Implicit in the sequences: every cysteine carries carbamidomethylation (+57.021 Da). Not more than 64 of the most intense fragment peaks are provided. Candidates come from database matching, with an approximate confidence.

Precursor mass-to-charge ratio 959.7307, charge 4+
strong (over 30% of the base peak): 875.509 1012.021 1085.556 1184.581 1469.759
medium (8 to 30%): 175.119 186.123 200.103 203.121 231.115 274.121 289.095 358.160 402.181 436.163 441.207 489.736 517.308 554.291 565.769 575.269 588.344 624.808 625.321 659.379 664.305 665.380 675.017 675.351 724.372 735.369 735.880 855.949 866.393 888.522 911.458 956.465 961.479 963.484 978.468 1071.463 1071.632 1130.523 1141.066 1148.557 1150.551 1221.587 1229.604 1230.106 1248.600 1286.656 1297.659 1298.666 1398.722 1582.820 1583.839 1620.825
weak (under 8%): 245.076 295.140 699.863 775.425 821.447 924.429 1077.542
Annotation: 175.119 is y1 +R, 517.308 is y4 +TLQ, 588.344 is y5 +A, 659.379 is y6 +A, 956.465 is y8 +CH, 1184.581 is y10 +LD, 1297.659 is y11 +I, 1398.722 is y12 +T, 699.863 is y12(2+), 1469.759 is y13 +A, 735.369 is y13(2+), 1582.820 is y14 +I, 855.949 is y15(2+) +Q, 963.484 is y17(2+) +SQ, 1012.021 is y18(2+) +P, 675.017 is y18(3+), 1085.556 is y19(2+) +F, 1229.604 is y21(2+) +CQ, 231.115 is b2 +VM, 664.305 is b6, 978.468 is b9 +SNI, 911.458 is y16-17(2+), 1141.066 is y20-17(2+), 575.269 is b5-18, 1148.557 is b11-18, 1248.600 is b12-17, 203.121 is a2, 200.103 is int. AQ, 274.121 is int. LC, 289.095 is int. CQ, 402.181 is int. LCQ, 436.163 is int. CQF, 441.207 is int. PSQQ, 554.291 is int. PSQQI, 675.351 is y18(3+) iso1, 1230.106 is y21(2+) iso1, 1298.666 is y11 iso1
Candidate: VMAQYASNITSVLCQFPSQQIATILDCHAATLQR
Estimated probability: 0.99
Chemical formula: C165H267N47O52S3; Calculated mass: 3834.8855 Da; Error: +2.1 ppm; Protein match: Acetyl-CoA carboxylase 2 (ACACB, O00763); Protein positions: 1064-1097; Taxon: Homo sapiens; Observed mass: 3834.894 Da; Residues the ladder does not order: V1-M2, A3-A6, S7-I9, T10-L13, C14-Q15, S18-Q19, L25-D26, C27-H28, T31-Q33

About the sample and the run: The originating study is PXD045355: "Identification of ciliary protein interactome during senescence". The sample was sourced from Homo sapiens. Conditions of this sample: strain: RPTEC/TERT1; material: renal proximal tubular epithelial cells; genotype: APEX2 only; extract: streptavidin enrichment of biotinylated proteins. The peptides result from digestion with trypsin. MS instrument: Q Exactive.